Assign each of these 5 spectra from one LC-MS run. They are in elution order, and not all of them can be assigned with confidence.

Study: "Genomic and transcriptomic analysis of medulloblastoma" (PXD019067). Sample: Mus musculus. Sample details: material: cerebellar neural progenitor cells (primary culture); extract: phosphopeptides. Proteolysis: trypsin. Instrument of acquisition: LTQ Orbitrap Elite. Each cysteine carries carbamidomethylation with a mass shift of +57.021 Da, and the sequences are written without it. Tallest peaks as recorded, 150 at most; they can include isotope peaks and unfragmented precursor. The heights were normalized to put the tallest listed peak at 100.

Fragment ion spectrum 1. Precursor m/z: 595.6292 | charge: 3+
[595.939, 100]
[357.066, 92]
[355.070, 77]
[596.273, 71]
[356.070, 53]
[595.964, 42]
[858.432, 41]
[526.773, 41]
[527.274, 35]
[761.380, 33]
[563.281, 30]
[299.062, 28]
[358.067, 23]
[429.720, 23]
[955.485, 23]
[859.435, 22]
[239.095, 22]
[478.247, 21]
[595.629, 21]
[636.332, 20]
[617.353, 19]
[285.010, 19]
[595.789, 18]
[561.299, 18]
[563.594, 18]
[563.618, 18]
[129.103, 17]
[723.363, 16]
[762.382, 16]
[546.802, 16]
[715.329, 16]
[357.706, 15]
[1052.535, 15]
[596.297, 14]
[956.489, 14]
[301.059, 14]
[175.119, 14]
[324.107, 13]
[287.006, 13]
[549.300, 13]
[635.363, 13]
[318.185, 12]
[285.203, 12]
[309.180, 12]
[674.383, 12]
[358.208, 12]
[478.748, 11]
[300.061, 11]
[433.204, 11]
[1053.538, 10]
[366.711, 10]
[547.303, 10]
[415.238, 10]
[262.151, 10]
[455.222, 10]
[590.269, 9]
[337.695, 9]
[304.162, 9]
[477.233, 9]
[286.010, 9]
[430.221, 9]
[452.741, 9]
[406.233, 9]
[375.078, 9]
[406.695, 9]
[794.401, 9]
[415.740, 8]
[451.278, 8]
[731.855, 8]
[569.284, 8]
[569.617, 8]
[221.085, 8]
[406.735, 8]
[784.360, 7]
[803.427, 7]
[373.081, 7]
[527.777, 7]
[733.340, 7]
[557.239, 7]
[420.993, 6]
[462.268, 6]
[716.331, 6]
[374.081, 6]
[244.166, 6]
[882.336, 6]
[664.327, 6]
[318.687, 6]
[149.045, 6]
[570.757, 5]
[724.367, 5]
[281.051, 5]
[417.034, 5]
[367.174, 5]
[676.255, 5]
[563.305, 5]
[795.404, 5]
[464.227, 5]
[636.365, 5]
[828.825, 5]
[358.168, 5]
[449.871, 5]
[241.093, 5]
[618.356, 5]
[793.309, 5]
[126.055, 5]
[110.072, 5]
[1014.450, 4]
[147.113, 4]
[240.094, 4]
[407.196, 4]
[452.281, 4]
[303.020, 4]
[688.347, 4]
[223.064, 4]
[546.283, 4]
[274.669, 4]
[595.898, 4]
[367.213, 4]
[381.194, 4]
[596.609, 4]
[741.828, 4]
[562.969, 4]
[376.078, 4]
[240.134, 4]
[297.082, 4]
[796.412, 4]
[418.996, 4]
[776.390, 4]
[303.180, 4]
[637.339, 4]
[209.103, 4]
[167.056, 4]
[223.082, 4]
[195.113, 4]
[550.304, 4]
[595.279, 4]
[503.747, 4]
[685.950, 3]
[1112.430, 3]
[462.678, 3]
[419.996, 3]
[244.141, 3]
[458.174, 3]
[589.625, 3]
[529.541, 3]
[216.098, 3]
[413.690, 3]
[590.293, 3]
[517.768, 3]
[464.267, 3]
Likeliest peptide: RKPS(+79.97)PSPPPPTATESR (prob. 0.98)
Error: +2.2 ppm
Stretches of unproven order: R1-K2, P3-S6, A12-E14
Ion assignments: 175.119 y1, 244.141 y2-H2O, 262.151 y2, 274.669 b5-H3PO4 2+, 285.203 b2, 318.185 b6-H3PO4 2+, 318.687 b6-H3PO4 2+ M+1, 358.168 b6-H2O 2+, 366.711 b7-H3PO4 2+, 367.174 b6 2+, 367.213 b7-H3PO4 2+ M+1, 381.194 y7 2+, 406.695 b7-H2O 2+, 407.196 b7-H2O 2+ M+1, 415.238 b8-H3PO4 2+, 415.740 b8-H3PO4 2+ M+1, 429.720 y8 2+, 430.221 y8 2+ M+1, 451.278 b4-H3PO4, 452.281 b4-H3PO4 M+1, 455.222 b8-H2O 2+, 464.227 b8 2+, 478.247 y9 2+, 478.748 y9 2+ M+1, 503.747 b9-H2O 2+, 517.768 y10-H2O 2+, 526.773 y10 2+, 527.274 y10 2+ M+1, 527.777 y10 2+ M+2, 561.299 PPPPTA internal, 562.969 p-H3PO4 3+, 563.281 y5, 563.305 p-H3PO4 3+ M+1, 589.625 p-H2O 3+, 595.629 p 3+, 635.363 b6-H3PO4, 636.365 b6-H3PO4 M+1, 664.327 y6, 715.329 b6-H2O, 716.331 b6-H2O M+1, 733.340 b6, 761.380 y7, 762.382 y7 M+1, 858.432 y8, 859.435 y8 M+1, 955.485 y9, 956.489 y9 M+1, 1052.535 y10, 1053.538 y10 M+1

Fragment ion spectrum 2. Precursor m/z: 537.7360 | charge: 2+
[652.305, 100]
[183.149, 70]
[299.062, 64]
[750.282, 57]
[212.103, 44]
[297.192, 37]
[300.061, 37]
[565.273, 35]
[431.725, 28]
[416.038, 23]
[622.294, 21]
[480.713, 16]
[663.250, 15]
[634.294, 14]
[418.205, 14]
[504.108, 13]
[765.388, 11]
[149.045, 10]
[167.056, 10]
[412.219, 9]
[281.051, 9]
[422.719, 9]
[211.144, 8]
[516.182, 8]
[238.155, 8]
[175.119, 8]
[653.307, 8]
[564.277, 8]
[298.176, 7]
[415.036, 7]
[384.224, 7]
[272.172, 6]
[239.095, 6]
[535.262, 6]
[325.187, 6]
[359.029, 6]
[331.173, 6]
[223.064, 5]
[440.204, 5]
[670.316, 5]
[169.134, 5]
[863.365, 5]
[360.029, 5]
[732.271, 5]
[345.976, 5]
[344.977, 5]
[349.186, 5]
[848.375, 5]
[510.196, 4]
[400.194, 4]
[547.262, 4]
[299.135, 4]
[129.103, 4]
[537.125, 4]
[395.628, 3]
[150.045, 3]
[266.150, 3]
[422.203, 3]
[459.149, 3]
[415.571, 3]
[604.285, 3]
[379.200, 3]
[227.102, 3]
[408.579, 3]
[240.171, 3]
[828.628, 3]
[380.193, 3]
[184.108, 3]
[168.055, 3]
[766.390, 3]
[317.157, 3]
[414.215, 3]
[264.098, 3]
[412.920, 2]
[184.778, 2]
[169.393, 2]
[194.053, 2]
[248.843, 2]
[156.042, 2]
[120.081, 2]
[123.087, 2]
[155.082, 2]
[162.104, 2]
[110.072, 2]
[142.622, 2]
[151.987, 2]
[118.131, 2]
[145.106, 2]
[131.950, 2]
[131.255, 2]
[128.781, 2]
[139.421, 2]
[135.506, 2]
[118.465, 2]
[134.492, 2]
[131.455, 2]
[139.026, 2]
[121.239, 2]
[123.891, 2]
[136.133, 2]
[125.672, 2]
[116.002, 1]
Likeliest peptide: GGPISFS(+79.97)SSR (prob. 0.55) / GGPISFSSS(+79.97)R (prob. 0.25) / GGPISFSS(+79.97)SR (prob. 0.20)
Ion assignments under the best match: 120.081 immonium F, 155.082 GP internal, 175.119 y1, 183.149 PI-CO internal, 184.108 a3, 211.144 PI internal, 212.103 b3, 297.192 a4, 298.176 PIS internal, 325.187 b4, 331.173 y3-H2O, 349.186 y3, 384.224 a5, 412.219 b5, 418.205 y4-H3PO4, 431.725 y8-H3PO4 2+, 480.713 y8 2+, 516.182 y4, 565.273 y5-H3PO4, 652.305 y6-H3PO4, 653.307 y6-H3PO4 M+1, 663.250 y5, 732.271 y6-H2O, 750.282 y6, 765.388 y7-H3PO4, 766.390 y7-H3PO4 M+1, 863.365 y7

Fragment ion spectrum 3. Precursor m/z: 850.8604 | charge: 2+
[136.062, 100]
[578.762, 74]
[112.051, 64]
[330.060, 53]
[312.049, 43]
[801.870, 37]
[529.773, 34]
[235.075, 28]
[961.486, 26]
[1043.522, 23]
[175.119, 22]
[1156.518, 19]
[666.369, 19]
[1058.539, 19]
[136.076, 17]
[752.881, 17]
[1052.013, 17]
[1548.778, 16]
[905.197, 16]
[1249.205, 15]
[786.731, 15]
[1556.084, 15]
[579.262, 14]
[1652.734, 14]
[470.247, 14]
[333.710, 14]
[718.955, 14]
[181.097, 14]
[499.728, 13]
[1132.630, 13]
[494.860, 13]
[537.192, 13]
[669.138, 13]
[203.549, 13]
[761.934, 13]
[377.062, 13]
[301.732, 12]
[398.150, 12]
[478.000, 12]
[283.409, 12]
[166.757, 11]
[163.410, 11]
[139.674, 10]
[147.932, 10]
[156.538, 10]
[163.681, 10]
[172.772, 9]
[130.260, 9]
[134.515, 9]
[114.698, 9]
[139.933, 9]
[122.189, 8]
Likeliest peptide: ISYT(+79.97)PPES(+79.97)PVASHR (prob. 0.50) / IS(+79.97)YTPPES(+79.97)PVASHR (prob. 0.35)
Ion assignments under the best match: 136.076 immonium Y, 175.119 y1, 470.247 y4, 529.773 y10-H3PO4 2+, 578.762 y10 2+, 579.262 y10 2+ M+1, 666.369 y6, 801.870 p-H3PO4 2+, 961.486 y9-H3PO4, 1058.539 y10-H3PO4, 1156.518 y10

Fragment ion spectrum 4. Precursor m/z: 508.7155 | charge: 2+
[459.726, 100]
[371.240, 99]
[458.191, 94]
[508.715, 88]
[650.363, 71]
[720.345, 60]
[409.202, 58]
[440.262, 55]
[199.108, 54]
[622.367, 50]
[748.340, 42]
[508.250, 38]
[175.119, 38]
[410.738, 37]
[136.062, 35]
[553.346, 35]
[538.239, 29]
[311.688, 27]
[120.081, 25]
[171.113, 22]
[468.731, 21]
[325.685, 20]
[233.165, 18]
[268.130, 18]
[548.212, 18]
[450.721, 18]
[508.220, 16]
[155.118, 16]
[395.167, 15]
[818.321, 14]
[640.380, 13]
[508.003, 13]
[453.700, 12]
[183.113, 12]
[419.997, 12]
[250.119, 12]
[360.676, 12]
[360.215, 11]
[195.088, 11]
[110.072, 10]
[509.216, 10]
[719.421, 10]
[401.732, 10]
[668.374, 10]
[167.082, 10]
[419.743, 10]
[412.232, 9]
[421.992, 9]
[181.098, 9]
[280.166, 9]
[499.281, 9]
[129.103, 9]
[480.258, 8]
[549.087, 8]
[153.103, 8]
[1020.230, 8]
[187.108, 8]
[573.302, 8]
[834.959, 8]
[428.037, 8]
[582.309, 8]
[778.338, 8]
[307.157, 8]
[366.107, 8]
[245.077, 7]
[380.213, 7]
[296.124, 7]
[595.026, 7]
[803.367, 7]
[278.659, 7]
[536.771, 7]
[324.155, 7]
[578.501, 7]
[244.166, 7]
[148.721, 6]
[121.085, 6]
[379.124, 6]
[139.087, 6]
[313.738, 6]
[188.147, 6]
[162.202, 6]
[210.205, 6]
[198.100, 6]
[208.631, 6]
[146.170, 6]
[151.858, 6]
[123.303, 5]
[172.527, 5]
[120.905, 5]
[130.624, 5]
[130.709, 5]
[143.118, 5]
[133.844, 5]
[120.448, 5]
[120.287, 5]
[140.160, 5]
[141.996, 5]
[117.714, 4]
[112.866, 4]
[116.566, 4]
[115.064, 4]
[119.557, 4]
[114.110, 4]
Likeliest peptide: TPS(+79.97)IS(+79.97)PVR (prob. 0.99)
Error: +2.3 ppm
Stretches of unproven order: P6-V7
Ion assignments: 171.113 a2, 175.119 y1, 181.098 b2-H2O, 199.108 b2, 268.130 b3-H3PO4, 360.676 y6-H3PO4 2+, 366.107 b3, 371.240 y3, 409.202 y7-H3PO4 2+, 440.262 y4-H3PO4, 458.191 y7 2+, 459.726 p-H3PO4 2+, 508.715 p 2+, 509.216 p 2+ M+1, 538.239 y4, 548.212 b5-H3PO4, 553.346 y5-H3PO4, 720.345 y6-H3PO4, 818.321 y6

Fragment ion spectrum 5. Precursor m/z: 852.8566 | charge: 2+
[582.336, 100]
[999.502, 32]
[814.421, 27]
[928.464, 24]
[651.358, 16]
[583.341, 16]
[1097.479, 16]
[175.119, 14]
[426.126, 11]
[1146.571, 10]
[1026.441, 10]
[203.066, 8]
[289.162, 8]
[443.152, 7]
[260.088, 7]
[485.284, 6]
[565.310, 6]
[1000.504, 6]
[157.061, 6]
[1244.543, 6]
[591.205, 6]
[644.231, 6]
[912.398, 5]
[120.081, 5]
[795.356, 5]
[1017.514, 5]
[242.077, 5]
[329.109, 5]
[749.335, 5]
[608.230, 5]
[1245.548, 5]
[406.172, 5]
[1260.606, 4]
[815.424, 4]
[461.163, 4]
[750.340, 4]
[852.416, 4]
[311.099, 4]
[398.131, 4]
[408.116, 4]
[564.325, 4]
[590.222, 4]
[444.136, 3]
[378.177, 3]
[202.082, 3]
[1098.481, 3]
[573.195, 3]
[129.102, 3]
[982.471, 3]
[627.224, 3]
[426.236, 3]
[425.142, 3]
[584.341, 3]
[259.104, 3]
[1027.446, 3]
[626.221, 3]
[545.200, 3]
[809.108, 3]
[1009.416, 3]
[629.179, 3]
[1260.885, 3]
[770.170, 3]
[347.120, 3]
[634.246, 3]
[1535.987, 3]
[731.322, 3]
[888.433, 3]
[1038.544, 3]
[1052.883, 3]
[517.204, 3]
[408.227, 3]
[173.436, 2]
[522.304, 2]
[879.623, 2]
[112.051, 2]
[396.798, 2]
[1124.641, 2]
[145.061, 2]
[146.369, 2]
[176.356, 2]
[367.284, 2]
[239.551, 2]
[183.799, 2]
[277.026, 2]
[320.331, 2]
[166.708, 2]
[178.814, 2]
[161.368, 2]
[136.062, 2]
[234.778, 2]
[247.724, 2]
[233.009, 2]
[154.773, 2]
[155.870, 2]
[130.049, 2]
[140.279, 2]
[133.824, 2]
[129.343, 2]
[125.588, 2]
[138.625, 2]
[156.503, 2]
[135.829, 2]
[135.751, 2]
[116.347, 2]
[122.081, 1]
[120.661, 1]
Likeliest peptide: SDGSNFANYS(+79.97)PPVNR (prob. 0.99)
Error: +2.7 ppm
Stretches of unproven order: S1-D2, P12-V13
Ion assignments: 120.081 immonium F, 145.061 GS internal, 175.119 y1, 202.082 SN internal, 203.066 b2, 242.077 b3-H2O, 259.104 GSN internal, 260.088 b3, 289.162 y2, 329.109 b4-H2O, 347.120 b4, 406.172 GSNF internal, 408.227 PPVN internal, 443.152 b5-H2O, 444.136 b5-NH3, 461.163 b5, 485.284 y4, 565.310 y5-NH3, 582.336 y5, 583.341 y5 M+1, 584.341 y5 M+2, 590.222 b6-H2O, 591.205 b6-NH3, 608.230 b6, 651.358 y6-H3PO4, 731.322 y6-H2O, 749.335 y6, 750.340 y6 M+1, 814.421 y7-H3PO4, 815.424 y7-H3PO4 M+1, 912.398 y7, 928.464 y8-H3PO4, 999.502 y9-H3PO4, 1000.504 y9-H3PO4 M+1, 1009.416 y8-NH3, 1026.441 y8, 1027.446 y8 M+1, 1097.479 y9, 1098.481 y9 M+1, 1146.571 y10-H3PO4, 1244.543 y10, 1245.548 y10 M+1, 1260.606 y11-H3PO4